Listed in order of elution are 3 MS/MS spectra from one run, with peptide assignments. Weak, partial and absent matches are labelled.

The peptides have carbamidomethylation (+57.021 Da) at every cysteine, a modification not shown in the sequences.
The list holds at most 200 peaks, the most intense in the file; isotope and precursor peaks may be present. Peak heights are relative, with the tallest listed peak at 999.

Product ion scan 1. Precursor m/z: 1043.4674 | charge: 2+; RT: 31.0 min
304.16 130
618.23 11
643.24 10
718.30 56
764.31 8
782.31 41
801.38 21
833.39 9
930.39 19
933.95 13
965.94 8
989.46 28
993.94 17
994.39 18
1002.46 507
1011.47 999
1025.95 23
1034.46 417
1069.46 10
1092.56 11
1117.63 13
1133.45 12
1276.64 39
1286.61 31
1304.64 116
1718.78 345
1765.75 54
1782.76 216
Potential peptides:
#1 QYETMAVLRPDM(ox)SEDER | 0.60
Fragment annotation: [(304.16, "y2"), (618.23, "y5-NH3"), (718.30, "y6-CH4SO"), (782.31, "y6"), (801.38, "y14-CH4SO^2"), (833.39, "y14^2"), (930.39, "y8-CH4SO"), (994.39, "y8"), (1011.47, "parent-CH4SO^2"), (1034.46, "parent-H2O^2"), (1092.56, "b9"), (1133.45, "y9-NH3"), (1276.64, "a11"), (1286.61, "b11-H2O"), (1304.64, "b11"), (1718.78, "b15-CH4SO"), (1765.75, "b15-NH3"), (1782.76, "b15")]

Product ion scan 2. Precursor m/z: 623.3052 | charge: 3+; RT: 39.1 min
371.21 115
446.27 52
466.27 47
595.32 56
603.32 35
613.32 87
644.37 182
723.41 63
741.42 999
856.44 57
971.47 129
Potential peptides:
#1 LM(ox)EIM(ox)DQSFPELGLGR | 0.60
Fragment annotation: [(371.21, "y7^2"), (644.37, "y6"), (723.41, "y7-H2O"), (741.42, "y7")]

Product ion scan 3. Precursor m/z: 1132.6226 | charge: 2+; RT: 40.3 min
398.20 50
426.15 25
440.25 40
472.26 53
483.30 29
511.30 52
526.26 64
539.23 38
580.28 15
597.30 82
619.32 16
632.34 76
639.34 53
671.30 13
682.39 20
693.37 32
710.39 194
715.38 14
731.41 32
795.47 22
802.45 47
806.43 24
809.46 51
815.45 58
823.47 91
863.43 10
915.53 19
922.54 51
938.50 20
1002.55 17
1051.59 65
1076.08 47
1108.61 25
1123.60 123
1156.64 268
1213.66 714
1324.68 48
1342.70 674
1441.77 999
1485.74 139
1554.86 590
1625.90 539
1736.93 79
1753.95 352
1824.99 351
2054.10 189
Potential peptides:
#1 IPTQAQAIVEGPGSLAVSELQR | 0.99
Fragment annotation: [(440.25, "b4"), (526.26, "internal-PTQAQ"), (597.30, "internal-PTQAQA"), (632.34, "y5"), (639.34, "b6"), (682.39, "a7"), (693.37, "b7-NH3"), (710.39, "b7"), (731.41, "y6"), (795.47, "a8"), (802.45, "y7"), (823.47, "b8"), (915.53, "y8"), (922.54, "b9"), (1002.55, "y9"), (1051.59, "b10"), (1076.08, "y21^2"), (1108.61, "b11"), (1156.64, "y11"), (1213.66, "y12"), (1324.68, "y13-H2O"), (1342.70, "y13"), (1441.77, "y14"), (1554.86, "y15"), (1625.90, "y16"), (1736.93, "y17-NH3"), (1753.95, "y17"), (1824.99, "y18"), (2054.10, "y20")]

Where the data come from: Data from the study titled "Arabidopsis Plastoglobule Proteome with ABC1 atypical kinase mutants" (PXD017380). Taxon: Arabidopsis thaliana. The study asks how loss of ABC1 atypical kinases changes the protein composition of chloroplast plastoglobules and thylakoids in Arabidopsis. Wild type and null mutants abc1k1, abc1k3 and abc1k6 were grown on soil, and plastoglobule and thylakoid proteins were separated on two gels (biological replicates). Each lane was cut into gel slices and analysed by label-free LC-MS/MS. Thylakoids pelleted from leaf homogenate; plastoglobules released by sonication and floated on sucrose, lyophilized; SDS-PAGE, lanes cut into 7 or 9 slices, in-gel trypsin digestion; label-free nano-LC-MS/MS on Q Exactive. Conditions of this sample: strain: Col-0; time: 2.5 weeks growth; medium: soil, 16 hour photoperiod. The peptides result from digestion with trypsin. The mass spectrometer used for acquisition was Q Exactive.